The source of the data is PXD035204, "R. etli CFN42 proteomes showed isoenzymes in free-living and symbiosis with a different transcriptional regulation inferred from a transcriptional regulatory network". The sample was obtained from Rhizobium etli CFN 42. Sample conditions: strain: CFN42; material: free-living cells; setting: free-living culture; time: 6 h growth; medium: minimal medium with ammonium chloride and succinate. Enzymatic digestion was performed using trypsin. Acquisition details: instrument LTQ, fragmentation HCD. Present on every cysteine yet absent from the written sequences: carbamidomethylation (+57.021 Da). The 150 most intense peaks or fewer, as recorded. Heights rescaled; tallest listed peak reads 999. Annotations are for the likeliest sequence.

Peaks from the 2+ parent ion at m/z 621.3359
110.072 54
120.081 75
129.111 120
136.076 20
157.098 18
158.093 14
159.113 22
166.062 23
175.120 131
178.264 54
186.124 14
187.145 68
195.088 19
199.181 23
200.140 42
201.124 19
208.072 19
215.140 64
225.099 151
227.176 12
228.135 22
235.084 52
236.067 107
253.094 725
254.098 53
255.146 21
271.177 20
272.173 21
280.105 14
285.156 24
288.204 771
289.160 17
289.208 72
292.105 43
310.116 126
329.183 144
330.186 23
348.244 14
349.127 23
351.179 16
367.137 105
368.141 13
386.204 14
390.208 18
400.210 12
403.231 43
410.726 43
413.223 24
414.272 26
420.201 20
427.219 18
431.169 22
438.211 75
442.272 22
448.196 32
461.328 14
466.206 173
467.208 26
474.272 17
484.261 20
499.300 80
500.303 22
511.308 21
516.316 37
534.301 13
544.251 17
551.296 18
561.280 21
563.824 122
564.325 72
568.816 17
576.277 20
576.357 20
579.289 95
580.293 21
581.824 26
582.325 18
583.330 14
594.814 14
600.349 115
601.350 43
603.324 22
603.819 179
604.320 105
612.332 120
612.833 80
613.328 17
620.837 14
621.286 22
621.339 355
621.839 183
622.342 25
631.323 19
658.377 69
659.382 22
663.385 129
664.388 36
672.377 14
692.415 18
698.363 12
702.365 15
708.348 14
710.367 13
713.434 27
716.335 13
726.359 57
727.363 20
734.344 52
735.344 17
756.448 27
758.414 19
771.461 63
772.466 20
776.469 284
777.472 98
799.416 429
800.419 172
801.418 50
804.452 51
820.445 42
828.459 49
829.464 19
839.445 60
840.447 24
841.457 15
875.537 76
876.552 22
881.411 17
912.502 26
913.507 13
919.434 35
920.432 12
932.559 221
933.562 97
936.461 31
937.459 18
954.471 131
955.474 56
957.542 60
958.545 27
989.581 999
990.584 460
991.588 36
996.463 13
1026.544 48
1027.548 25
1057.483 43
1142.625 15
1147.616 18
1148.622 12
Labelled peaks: y1 175.120 | y2 288.204 | y3 403.231 | y4 516.316 | y5 663.385 | y6 776.469 | y7 875.537 | y8 932.559 | y9 989.581 | y10²⁺ 563.824 | b2 253.094 | b3 310.116 | b4 367.137 | b5 466.206 | b6 579.289 | b7 726.359 | b8 839.445 | b9 954.471 | y1-NH3 158.093 | y2-NH3 271.177 | y3-NH3 386.204 | b2-H2O 235.084 | b3-H2O 292.105 | b4-H2O 349.127 | b5-H2O 448.196 | b6-H2O 561.280 | b7-H2O 708.348 | b9-H2O 936.461 | a2 225.099 | a5 438.211 | a6 551.296 | a7 698.363 | precursor-H2O²⁺ 612.332 | precursor²⁺ 621.339 | internal-GV 157.098 | internal-HG 195.088 | internal-HGGV 351.179 | H immonium 110.072 | F immonium 120.081 | b2 isotope 254.098 | y2 isotope 289.208 | b4 isotope 368.141 | b5 isotope 467.208 | y10²⁺ isotope 564.325 | b6 isotope 580.293 | precursor-H2O²⁺ isotope 612.833 | precursor²⁺ isotope 621.839 | precursor²⁺ 2nd isotope 622.342 | y5 isotope 664.388 | b7 isotope 727.363 | y6 isotope 777.472 | b8 isotope 840.447 | b8 2nd isotope 841.457 | y8 isotope 933.562 | b9-H2O isotope 937.459 | b9 isotope 955.474 | y9 isotope 990.584 | y9 2nd isotope 991.588
Leading candidate: DHGGVLFIDLR
Est. probability: 99%
Close rivals: none
Mods: none | Calculated monoisotopic mass: 1240.6564 Da | Mass error: +0.7 ppm | Share of listed intensity explained: 66% | From protein: Aspartate--tRNA(Asp/Asn) ligase (aspS, Q2KA36) | Residues: 38-48 | Observed mass: 1240.657 Da | Stretches of unproven order: none